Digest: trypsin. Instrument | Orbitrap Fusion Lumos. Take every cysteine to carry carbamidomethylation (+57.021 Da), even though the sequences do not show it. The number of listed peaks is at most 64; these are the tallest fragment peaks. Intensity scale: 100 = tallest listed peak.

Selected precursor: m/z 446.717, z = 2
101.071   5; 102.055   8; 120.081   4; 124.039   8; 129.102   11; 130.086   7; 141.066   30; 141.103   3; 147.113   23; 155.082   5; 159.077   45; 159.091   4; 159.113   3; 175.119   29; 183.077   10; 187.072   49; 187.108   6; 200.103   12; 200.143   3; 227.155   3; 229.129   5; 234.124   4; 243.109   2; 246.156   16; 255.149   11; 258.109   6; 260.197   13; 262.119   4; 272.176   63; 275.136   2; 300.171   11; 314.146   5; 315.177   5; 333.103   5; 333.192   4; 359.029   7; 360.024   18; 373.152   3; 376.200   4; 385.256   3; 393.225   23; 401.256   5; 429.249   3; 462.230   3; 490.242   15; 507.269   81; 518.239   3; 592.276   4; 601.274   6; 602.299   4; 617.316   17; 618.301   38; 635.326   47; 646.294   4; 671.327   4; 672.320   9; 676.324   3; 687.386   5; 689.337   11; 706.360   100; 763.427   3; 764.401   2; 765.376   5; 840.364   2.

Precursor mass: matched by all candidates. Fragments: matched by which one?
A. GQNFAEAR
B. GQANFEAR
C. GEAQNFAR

Best fit: C
Tally of matched b and y ions: 3 for A, 3 for B and 8 for C.

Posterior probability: 99%
Ion assignments: {"Q immonium": 101.071, "E immonium": 102.055, "F immonium": 120.081, "a2": 159.077, "y1": 175.119, "b2": 187.072, "int. AQ": 200.103, "y2-NH3": 229.129, "int. NF-CO": 234.124, "int. QN": 243.109, "y2": 246.156, "b3": 258.109, "int. NF": 262.119, "int. AQN": 314.146, "y3-NH3": 376.200, "y3": 393.225, "y4-NH3": 490.242, "y4": 507.269, "y5-NH3": 618.301, "y5": 635.326, "y6-NH3": 689.337, "y6": 706.360}